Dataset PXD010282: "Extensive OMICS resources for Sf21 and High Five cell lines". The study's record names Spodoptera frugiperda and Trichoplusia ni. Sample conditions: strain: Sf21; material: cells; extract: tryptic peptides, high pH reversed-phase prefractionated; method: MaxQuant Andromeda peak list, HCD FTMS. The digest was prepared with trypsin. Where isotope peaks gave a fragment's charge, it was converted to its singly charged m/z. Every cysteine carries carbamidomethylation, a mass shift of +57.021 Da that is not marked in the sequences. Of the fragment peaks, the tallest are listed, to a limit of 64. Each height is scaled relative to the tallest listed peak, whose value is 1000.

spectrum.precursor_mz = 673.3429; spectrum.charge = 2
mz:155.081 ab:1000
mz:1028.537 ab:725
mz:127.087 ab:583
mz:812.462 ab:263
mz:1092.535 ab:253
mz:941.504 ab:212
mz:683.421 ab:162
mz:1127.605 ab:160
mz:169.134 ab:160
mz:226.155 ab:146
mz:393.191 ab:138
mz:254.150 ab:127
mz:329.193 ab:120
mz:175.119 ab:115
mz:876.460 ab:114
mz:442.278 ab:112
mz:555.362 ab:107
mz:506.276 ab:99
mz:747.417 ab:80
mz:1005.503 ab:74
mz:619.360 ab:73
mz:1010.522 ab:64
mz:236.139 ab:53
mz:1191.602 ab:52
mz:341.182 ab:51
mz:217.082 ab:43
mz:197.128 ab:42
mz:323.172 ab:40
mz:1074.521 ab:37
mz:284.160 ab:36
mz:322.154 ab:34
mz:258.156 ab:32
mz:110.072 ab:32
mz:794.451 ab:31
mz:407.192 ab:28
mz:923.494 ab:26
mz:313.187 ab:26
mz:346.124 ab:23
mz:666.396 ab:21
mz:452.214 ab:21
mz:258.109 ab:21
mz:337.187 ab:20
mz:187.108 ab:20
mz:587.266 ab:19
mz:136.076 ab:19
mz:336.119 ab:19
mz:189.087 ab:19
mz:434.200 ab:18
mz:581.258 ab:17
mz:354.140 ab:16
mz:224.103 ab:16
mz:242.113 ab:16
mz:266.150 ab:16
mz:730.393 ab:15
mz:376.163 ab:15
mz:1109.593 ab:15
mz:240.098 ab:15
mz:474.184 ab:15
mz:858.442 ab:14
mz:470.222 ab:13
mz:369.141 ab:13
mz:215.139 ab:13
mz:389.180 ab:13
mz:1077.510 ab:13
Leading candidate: GPVSEEQLLAM[+15.9949]R
Confidence: 99%
Other contenders: none found
Mods: oxidation on M11
Formula: C56H96N16O20S
Intensity explained: 93%
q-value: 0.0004
Measured neutral mass: 1344.671 Da
Annotation: 127.087 = a2, 155.081 = b2, 169.134 = int(PV-CO), 175.119 = y1, 187.108 = int(VS), 189.087 = int(SE-CO), 197.128 = int(PV), 217.082 = int(SE), 226.155 = a3, 236.139 = b3-H2O, 240.098 = int(EQ-H2O), 254.150 = b3, 258.109 = int(EQ), 258.156 = y2-CH4SO, 266.150 = int(PVS-H2O), 284.160 = int(PVS), 313.187 = a4, 322.154 = y2, 323.172 = b4-H2O, 329.193 = y3-CH4SO, 341.182 = b4, 346.124 = int(SEE), 376.163 = y3-NH3, 393.191 = y3, 442.278 = y4-CH4SO, 452.214 = b5-H2O, 470.222 = b5, 474.184 = int(SEEQ), 506.276 = y4, 555.362 = y5-CH4SO, 581.258 = b6-H2O, 619.360 = y5, 683.421 = y6-CH4SO, 730.393 = y6-NH3, 747.417 = y6, 812.462 = y7-CH4SO, 858.442 = y7-H2O, 876.460 = y7, 941.504 = y8-CH4SO, 1005.503 = y8, 1028.537 = y9-CH4SO, 1074.521 = y9-H2O, 1092.535 = y9, 1127.605 = y10-CH4SO, 1191.602 = y10